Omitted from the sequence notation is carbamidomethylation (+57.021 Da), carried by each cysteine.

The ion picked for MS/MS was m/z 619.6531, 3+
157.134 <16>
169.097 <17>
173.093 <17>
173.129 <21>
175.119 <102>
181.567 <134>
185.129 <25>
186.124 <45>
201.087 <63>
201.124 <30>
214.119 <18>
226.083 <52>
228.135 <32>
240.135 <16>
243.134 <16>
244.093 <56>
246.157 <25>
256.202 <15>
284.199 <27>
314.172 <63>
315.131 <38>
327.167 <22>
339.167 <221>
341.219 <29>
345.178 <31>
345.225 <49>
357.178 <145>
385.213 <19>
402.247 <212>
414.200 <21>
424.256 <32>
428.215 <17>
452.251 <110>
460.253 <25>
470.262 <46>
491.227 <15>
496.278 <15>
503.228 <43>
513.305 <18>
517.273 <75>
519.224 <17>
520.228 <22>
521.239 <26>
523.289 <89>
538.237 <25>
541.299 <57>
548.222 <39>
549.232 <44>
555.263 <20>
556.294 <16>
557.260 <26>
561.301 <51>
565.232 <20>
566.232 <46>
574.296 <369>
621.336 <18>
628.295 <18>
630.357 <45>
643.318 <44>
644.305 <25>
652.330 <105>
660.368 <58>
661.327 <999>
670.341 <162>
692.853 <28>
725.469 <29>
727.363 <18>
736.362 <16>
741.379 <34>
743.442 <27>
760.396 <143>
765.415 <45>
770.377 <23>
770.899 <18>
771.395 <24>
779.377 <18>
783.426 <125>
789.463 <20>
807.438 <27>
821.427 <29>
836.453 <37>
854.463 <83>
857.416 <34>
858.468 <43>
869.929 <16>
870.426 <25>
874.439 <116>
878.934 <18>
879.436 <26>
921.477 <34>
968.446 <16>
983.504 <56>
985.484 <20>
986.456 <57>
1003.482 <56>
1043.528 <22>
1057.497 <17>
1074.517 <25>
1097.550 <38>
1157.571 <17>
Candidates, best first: {"EGK(ac)LAELAENVSGDGK(ac)R": "90%"}
Modifications: acetylation on K3 and acetylation on K16; Chemical formula: C77H129N23O30; Precursor error: +5.3 ppm; Explained intensity: 74%; Bond coverage: 14 of 16; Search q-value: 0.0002; Protein match: Something about silencing protein 10 (SAS10, Q12136); Residues: 522-538; Protein's organism: Saccharomyces cerevisiae; Residues whose order the peaks leave open: E1-K3
Peak identities: 157.134 (internal-LA-CO); 173.093 (internal-AE-CO); 175.119 (y1); 185.129 (internal-LA); 186.124 (internal-NV-CO); 201.087 (internal-AE); 214.119 (internal-NV); 226.083 (internal-EN-H2O); 228.135 (internal-GK(ac)); 243.134 (internal-EL); 244.093 (internal-EN); 256.202 (internal-K(ac)L-CO); 284.199 (internal-K(ac)L); 314.172 (internal-LAE); 315.131 (internal-AEN); 339.167 (b3-H2O); 341.219 (internal-GK(ac)L); 345.225 (y2); 357.178 (b3); 402.247 (y3); 414.200 (internal-AENV); 428.215 (internal-LAEN); 452.251 (b4-H2O); 470.262 (b4); 513.305 (a5); 517.273 (y4); 523.289 (b5-H2O); 541.299 (b5); 574.296 (y5); 643.318 (y6-H2O); 644.305 (y6-NH3); 652.330 (b6-H2O); 661.327 (y6); 670.341 (b6); 760.396 (y7); 765.415 (b7-H2O); 783.426 (b7); 836.453 (b8-H2O); 854.463 (b8); 857.416 (y8-NH3); 874.439 (y8); 983.504 (b9); 986.456 (y9-NH3); 1003.482 (y9); 1057.497 (y10-NH3); 1074.517 (y10); 1097.550 (b10)

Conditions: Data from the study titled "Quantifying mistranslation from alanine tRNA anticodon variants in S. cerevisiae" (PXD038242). Organism of origin: Saccharomyces cerevisiae. Sample conditions: material: cells; medium: medium lacking leucine and uracil. Protease: trypsin. Instrument: Orbitrap Eclipse, HCD.